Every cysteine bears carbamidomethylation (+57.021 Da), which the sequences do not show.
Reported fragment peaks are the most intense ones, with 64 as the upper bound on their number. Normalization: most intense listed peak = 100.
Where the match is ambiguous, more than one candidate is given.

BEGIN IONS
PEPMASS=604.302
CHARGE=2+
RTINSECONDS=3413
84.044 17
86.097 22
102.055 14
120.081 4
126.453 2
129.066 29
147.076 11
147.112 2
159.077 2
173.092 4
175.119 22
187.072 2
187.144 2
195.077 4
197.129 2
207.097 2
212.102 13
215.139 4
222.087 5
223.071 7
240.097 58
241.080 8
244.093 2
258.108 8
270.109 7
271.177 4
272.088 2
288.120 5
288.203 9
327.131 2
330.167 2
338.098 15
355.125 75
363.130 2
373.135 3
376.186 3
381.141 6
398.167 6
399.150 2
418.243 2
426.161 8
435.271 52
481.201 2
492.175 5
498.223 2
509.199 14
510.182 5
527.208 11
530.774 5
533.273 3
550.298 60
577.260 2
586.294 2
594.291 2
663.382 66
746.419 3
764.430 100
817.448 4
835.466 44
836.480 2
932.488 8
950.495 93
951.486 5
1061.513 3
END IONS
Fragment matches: y1 175.12; y2 288.20; y3 435.27; y4 550.30; y5 663.38; y6 764.43; y7 835.47; y8 950.50; b2 258.11; b3 373.14; y2-NH3 271.18; y4-NH3 533.27; y6-H2O 746.42; y8-H2O 932.49; y9-H2O²⁺ 530.77; b2-H2O 240.10; b2-NH3 241.08; b3-H2O 355.13; b4-H2O 426.16; b5-H2O 527.21; a1 102.06; DA-CO internal 159.08; AT internal 173.09; DA internal 187.07; TL-CO internal 187.14; TL-H2O internal 197.13; TL internal 215.14; QD internal 244.09; DAT-H2O internal 270.11; DAT internal 288.12; TLD internal 330.17; LDF internal 376.19; imm E-H2O 84.04; imm L/I 86.10; imm F 120.08
Proposed sequence: EQDATLDFLR
Probability correct: 99%
Other contenders: -
Monoisotopic mass: 1206.5881 Da | Cleavages seen: 8 of 9 | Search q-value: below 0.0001 | From protein: Uncharacterized protein (SMACR_03292, A0A8S8ZXW7) | Measured neutral mass: 1206.589 Da

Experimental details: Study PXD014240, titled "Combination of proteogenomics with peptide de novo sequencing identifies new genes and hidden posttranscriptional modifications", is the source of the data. The biological material was derived from Sordaria macrospora. Recorded for this sample: strain: R19027 (wild type); genotype: wild type; genome: PRJNA391581; material: mycelium; time: 7 days; medium: BMM liquid medium; method: trypsin digestion, pH 8. Digestion of the proteins employed trypsin.